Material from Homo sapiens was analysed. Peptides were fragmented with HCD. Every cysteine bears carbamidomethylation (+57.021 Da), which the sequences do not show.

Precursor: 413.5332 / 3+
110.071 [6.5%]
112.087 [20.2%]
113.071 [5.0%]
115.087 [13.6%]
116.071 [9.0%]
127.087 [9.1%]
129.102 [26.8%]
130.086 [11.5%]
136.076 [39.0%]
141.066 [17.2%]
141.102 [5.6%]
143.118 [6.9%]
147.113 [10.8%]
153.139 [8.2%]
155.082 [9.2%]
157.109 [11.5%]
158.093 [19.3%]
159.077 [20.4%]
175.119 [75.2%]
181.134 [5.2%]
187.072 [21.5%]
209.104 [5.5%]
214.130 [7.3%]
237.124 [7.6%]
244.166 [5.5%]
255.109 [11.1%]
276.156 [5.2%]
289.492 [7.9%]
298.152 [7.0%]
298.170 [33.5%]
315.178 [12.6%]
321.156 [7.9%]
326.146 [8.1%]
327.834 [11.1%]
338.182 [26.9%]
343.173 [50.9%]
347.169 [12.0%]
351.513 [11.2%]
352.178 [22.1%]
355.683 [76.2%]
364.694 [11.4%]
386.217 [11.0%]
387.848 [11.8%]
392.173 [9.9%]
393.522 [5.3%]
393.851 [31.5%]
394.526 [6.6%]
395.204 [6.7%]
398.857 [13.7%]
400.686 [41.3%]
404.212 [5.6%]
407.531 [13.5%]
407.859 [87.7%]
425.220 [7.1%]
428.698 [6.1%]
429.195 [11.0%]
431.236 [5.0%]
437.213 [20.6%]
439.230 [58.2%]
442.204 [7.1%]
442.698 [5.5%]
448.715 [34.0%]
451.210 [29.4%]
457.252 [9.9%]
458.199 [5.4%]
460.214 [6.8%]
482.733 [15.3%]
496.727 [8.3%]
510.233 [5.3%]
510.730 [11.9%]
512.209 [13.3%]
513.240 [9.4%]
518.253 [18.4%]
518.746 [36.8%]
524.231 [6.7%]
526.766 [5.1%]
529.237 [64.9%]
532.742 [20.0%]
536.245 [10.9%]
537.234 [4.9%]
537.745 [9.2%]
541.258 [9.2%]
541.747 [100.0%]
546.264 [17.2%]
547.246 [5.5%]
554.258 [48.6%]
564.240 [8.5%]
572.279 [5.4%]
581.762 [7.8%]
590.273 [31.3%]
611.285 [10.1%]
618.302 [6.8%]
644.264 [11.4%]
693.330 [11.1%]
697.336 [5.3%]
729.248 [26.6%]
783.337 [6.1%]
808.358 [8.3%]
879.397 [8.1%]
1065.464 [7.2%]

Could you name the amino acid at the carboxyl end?
Arginine (R).

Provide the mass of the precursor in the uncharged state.
1237.578 Da, which is the difference m/z − 1.00728 multiplied by 3.

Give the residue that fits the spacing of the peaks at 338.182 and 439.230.
Peak-to-peak difference 101.048; matches threonine (T), residue mass 101.048.

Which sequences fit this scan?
{"RGEADRDTYR": "near certain, 99%"}

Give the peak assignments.
541.747 -> y9²⁺; 407.859 -> p-NH3³⁺; 355.683 -> y5²⁺; 175.119 -> y1; 529.237 -> b5; 439.230 -> y3; 343.173 -> b3; 554.258 -> y4; 400.686 -> b7²⁺; 136.076 -> imm Y; 448.715 -> y7²⁺; 451.210 -> b8²⁺; 338.182 -> y2; 187.072 -> internal GE; 159.077 -> internal GE-CO; 112.087 -> imm R-NH3; 532.742 -> b9²⁺; 158.093 -> y1-NH3; 407.531 -> p-H2O³⁺; 512.209 -> b5-NH3; 315.178 -> a3; 347.169 -> y5-NH3²⁺; 157.109 -> y1-H2O; 693.330 -> y5-NH3; 536.245 -> y4-H2O; 392.173 -> b7-NH3²⁺; 513.240 -> y8²⁺; 808.358 -> y6-NH3; 326.146 -> b3-NH3; 879.397 -> y7-NH3; 321.156 -> y2-NH3; 214.130 -> b2; 1065.464 -> y9-NH3; 442.204 -> b8-H2O²⁺; 524.231 -> b9-NH3²⁺; 783.337 -> b7-NH3; 442.698 -> b8-NH3²⁺; 458.199 -> internal ADRD; 537.234 -> y4-NH3

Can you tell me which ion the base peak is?
The signal at m/z 541.747 corresponds to y9²⁺, namely the last 9 residues (GEADRDTYR), charge 2+.

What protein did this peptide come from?
Small ribosomal subunit protein eS10 (RPS10, P46783), residues 119 to 128.

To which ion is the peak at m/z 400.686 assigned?
Ion: b7²⁺. m/z: 400.686. Corresponds to the first 7 residues (RGEADRD), charge 2+.

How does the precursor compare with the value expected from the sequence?
Using the theoretical m/z of 413.5339, one obtains an error of -1.8 ppm.